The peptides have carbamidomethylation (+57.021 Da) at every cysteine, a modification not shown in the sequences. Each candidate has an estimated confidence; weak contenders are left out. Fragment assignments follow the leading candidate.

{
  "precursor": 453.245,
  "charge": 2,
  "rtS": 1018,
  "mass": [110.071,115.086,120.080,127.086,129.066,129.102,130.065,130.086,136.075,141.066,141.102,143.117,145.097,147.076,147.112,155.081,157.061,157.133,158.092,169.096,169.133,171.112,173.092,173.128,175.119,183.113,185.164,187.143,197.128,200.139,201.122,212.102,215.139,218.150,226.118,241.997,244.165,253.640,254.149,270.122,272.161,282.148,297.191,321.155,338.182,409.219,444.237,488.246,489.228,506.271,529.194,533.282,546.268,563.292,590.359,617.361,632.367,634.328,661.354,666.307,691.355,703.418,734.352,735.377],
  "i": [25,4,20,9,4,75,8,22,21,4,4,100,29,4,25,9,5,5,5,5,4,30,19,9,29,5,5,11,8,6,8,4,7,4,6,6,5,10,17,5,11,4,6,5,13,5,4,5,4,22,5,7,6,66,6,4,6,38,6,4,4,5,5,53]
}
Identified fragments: 175.119 is y1 +R | 338.182 is y2 +Y | 409.219 is y3 +A | 506.271 is y4 +P | 253.640 is y4(2+) | 563.292 is y5 +G | 282.148 is y5(2+) | 634.328 is y6 +A | 735.377 is y7 +T | 171.112 is b2 +GI | 272.161 is b3 +T | 158.092 is y1-17 | 321.155 is y2-17 | 546.268 is y5-17 | 254.149 is b3-18 | 143.117 is a2 | 244.165 is a3 | 444.237 is precursor-18(2+) | 127.086 is internal GP-28 | 129.066 is internal AG | 141.102 is internal PA-28 | 145.097 is internal TA-28 | 155.081 is internal GP | 169.096 is internal PA | 173.092 is internal TA | 187.143 is internal IT-28 | 197.128 is internal IT-18 | 215.139 is internal IT | 226.118 is internal AGP | 136.075 is imm(Y)
Best candidate: GITAGPAYR
Reliability: moderate
Other contenders: GLTAGPAYR, very low

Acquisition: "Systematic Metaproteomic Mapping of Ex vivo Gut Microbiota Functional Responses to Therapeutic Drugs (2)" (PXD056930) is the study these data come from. Experimental condition: organism: human gut metagenome; material: feces (ex vivo cultured gut microbiota). Cleavage enzyme: trypsin. Tandem mass spectra were obtained on Orbitrap Exploris 480 by means of HCD fragmentation.